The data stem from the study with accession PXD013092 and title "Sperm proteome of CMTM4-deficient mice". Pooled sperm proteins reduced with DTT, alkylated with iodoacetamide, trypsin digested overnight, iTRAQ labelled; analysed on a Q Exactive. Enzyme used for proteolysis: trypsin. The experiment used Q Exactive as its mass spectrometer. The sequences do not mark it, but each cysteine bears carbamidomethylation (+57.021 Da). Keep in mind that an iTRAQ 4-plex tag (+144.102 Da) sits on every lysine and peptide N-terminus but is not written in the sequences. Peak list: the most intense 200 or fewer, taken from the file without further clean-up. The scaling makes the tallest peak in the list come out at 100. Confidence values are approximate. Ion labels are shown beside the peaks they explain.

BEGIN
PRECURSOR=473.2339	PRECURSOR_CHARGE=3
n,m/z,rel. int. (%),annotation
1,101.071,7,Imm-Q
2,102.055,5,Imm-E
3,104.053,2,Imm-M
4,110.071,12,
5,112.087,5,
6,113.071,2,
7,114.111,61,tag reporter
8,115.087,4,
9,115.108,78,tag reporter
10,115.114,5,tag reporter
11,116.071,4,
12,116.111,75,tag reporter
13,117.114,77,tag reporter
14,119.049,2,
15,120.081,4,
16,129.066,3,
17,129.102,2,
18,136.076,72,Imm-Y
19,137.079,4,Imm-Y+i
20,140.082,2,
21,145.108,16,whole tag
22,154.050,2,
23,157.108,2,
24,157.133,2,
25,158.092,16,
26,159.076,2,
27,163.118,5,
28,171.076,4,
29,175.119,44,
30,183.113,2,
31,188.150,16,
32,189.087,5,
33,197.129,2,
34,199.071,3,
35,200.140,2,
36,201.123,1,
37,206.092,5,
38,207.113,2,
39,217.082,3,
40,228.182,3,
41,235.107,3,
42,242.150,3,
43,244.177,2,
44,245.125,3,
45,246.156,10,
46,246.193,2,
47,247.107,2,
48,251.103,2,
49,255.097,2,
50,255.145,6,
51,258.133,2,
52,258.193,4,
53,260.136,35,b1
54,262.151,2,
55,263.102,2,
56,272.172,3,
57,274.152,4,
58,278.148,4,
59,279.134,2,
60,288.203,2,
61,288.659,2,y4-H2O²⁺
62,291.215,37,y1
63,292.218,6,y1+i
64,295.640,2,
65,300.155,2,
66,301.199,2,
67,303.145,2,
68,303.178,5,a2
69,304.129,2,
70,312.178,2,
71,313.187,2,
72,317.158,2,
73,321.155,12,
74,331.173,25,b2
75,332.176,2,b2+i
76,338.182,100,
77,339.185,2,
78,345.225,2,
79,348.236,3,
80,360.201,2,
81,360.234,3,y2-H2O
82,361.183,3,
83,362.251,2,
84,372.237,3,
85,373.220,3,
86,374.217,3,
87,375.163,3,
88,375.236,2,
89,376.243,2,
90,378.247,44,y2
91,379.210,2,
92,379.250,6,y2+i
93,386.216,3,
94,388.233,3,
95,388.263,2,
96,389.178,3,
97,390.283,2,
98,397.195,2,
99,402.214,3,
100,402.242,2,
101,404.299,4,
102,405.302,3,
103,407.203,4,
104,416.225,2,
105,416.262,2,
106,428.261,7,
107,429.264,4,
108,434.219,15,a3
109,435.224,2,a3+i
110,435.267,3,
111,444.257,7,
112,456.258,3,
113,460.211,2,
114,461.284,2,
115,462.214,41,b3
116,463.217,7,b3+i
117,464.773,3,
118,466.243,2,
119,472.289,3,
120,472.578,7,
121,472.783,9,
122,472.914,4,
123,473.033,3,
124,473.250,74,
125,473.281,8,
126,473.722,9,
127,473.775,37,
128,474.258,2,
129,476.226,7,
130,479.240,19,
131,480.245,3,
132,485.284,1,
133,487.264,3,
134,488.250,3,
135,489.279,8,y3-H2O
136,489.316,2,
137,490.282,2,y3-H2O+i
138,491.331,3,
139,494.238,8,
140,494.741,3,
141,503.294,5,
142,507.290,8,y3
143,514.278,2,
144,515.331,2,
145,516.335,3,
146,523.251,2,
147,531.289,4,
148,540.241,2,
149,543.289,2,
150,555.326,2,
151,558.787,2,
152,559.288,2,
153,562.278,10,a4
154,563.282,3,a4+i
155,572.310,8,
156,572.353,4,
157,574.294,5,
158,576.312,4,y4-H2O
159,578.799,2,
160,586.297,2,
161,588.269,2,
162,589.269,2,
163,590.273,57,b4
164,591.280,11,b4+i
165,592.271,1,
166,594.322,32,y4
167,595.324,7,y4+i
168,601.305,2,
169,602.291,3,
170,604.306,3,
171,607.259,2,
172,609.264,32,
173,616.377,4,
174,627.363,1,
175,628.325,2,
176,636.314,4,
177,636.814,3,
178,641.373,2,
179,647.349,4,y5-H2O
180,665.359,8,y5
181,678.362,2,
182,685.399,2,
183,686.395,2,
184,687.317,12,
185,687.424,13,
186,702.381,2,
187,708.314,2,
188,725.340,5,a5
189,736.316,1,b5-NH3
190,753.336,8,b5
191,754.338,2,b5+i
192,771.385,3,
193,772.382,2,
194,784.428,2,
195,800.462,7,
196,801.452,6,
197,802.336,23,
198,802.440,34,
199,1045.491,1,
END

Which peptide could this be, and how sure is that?
DAMQYASESK
Conf.: confident, 99%